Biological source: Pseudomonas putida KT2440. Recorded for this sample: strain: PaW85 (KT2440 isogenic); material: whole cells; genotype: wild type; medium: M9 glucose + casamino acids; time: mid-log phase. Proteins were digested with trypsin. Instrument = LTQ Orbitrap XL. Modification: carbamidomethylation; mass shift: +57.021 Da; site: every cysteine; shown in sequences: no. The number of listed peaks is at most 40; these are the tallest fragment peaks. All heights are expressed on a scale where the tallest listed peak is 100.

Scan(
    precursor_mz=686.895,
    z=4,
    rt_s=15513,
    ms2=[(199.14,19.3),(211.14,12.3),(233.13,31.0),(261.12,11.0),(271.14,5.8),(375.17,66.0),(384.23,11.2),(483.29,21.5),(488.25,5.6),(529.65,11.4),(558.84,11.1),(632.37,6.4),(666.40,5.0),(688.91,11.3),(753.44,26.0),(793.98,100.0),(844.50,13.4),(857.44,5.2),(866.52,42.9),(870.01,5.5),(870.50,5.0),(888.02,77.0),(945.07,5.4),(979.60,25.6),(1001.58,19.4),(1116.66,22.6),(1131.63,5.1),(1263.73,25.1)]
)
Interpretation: VVGNLPYNISTPLIFHLLSHAGLIR, probability 0.99
Mods: none
Chemical formula: C129H206N34O32
Cleavages seen: 14 of 24
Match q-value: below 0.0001
Protein: Ribosomal RNA small subunit methyltransferase A (rsmA, Q88QT6)
Residues: 107-131
Organism: Pseudomonas putida
Measured neutral mass: 2743.551 Da
Residues the ladder does not order: G3-L5, P6-Y7, P12-L13, H20-R25
Annotated peaks: 793.98 = y14++, 888.02 = y16++, 375.17 = internal PYN, 866.52 = y8, 233.13 = internal PY-CO, 753.44 = y7, 979.60 = y9, 1263.73 = y11, 1116.66 = y10, 483.29 = b5, 1001.58 = y18++, 199.14 = b2, 844.50 = y15++, 211.14 = internal LP, 529.65 = y14+++, 688.91 = y12++, 384.23 = internal VGNL, 558.84 = y10++, 261.12 = internal PY, 632.37 = y11++, 271.14 = internal VGN, 488.25 = internal NLPY, 857.44 = b8, 1131.63 = y20++, 666.40 = y6